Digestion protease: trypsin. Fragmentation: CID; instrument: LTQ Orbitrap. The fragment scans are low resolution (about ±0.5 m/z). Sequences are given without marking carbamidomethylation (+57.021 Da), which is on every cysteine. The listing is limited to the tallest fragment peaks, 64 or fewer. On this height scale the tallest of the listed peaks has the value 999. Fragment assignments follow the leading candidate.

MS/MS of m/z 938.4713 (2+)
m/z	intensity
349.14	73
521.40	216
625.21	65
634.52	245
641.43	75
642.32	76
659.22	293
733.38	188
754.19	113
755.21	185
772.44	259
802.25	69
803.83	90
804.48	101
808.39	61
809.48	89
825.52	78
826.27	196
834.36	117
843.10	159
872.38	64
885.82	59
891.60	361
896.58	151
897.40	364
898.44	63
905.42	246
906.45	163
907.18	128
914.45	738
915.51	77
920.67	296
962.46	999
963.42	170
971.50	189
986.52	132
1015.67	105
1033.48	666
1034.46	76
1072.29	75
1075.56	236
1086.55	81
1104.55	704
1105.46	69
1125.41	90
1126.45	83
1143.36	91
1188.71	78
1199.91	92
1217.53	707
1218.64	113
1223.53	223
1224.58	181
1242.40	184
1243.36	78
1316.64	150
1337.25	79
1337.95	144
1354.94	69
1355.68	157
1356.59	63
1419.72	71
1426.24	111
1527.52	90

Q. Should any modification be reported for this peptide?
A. No, there is none to report.

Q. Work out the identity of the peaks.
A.
- 349.14: y(3)+ +SDK
- 521.40: y(5)+ +AT
- 634.52: y(6)+ +I
- 733.38: y(7)+ +V
- 804.48: y(8)+ +A
- 905.42: y(9)+ +T
- 962.46: y(10)+ +G
- 1033.48: y(11)+ +A
- 1104.55: y(12)+ +A
- 1217.53: y(13)+ +L
- 1316.64: y(14)+ +V
- 659.22: b(6)+
- 772.44: b(7)+ +L
- 843.10: b(8)+ +A
- 914.45: b(9)+ +A
- 971.50: b(10)+ +G
- 1072.29: b(11)+ +T
- 1143.36: b(12)+ +A
- 1242.40: b(13)+ +V
- 1355.68: b(14)+ +I
- 1086.55: y(12)-H2O+
- 641.43: b(6)-H2O+
- 642.32: b(6)-NH3+
- 754.19: b(7)-H2O+
- 755.21: b(7)-NH3+
- 825.52: b(8)-H2O+
- 826.27: b(8)-NH3+
- 897.40: b(9)-NH3+
- 1125.41: b(12)-H2O+
- 898.44: b(9)-NH3+ 13C
- 906.45: y(9)+ 13C
- 915.51: b(9)+ 13C
- 963.42: y(10)+ 13C
- 1034.46: y(11)+ 13C
- 1105.46: y(12)+ 13C
- 1218.64: y(13)+ 13C
- 1243.36: b(13)+ 13C
- 1356.59: b(14)+ 13C

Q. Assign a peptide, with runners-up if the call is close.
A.
1) DTNDNVLAAGTAVIATSDK (confidence 99%)

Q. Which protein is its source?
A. Clostridial hydrophobic W (FXB42_07820, A0A5D0WNU2, Acetobacterium wieringae), residues 969 to 987.